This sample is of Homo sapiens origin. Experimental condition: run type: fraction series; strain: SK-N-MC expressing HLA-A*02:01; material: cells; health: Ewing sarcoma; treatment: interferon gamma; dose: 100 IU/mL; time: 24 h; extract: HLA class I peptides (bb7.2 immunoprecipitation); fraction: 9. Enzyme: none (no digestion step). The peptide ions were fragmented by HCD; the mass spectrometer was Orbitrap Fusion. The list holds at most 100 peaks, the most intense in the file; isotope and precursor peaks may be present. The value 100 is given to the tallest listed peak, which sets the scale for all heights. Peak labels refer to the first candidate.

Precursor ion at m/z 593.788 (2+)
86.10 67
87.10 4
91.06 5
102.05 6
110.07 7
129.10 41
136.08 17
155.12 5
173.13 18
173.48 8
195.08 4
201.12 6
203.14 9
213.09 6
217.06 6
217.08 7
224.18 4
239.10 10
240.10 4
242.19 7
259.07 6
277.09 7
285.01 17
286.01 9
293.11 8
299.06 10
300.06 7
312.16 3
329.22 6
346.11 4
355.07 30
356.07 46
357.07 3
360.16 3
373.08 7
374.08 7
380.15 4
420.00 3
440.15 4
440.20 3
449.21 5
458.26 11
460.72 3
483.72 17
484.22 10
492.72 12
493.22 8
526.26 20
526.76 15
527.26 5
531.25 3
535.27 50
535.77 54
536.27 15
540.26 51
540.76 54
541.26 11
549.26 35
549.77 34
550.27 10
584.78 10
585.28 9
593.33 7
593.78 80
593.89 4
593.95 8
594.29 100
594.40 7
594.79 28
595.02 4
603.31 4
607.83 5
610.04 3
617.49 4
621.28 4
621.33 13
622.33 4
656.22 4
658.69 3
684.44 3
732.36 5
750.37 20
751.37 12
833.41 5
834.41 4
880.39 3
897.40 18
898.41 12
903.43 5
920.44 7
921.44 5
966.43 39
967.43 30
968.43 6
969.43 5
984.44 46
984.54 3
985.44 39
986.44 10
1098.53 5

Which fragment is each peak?
86.10 Imm-L/I; 87.10 Imm-L/I 13C; 102.05 Imm-E; 136.08 Imm-Y; 173.13 int LS-CO; 201.12 int LS; 203.14 y2; 217.08 int SE; 224.18 b2-H2O; 242.19 b2; 259.07 int EM[Oxidation]-H2O; 277.09 int EM[Oxidation]; 293.11 int EY; 329.22 b3; 380.15 int SEY; 440.15 int YEM[Oxidation]; 440.20 b7-H2O++; 449.21 b7++; 458.26 b4; 483.72 b8-H2O++; 484.22 b8-H2O++ 13C; 492.72 b8++; 493.22 b8++ 13C; 540.26 b9-H2O++; 540.76 b9-H2O++ 13C; 541.26 b9-H2O++ 13C2; 549.26 b9++; 549.77 b9++ 13C; 550.27 b9++ 13C2; 584.78 precursor-H2O++; 593.33 a5; 593.78 precursor++; 594.29 precursor++ 13C; 594.79 precursor++ 13C2; 603.31 b5-H2O; 621.33 b5; 622.33 b5 13C; 732.36 b6-H2O; 750.37 b6; 751.37 b6 13C; 833.41 b7-CH4SO; 834.41 b7-CH4SO 13C; 897.40 b7; 898.41 b7 13C; 920.44 b8-CH4SO; 921.44 b8-CH4SO 13C; 966.43 b8-H2O; 967.43 b8-H2O 13C; 968.43 b8-H2O 13C2; 969.43 b8-H2O 13C3; 984.44 b8; 985.44 b8 13C; 986.44 b8 13C2

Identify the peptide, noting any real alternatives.
KLSEYEM[Oxidation]SIA - 99%

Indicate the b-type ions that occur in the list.
b2, b3, b4, b5, b6, b7, b8 and b9.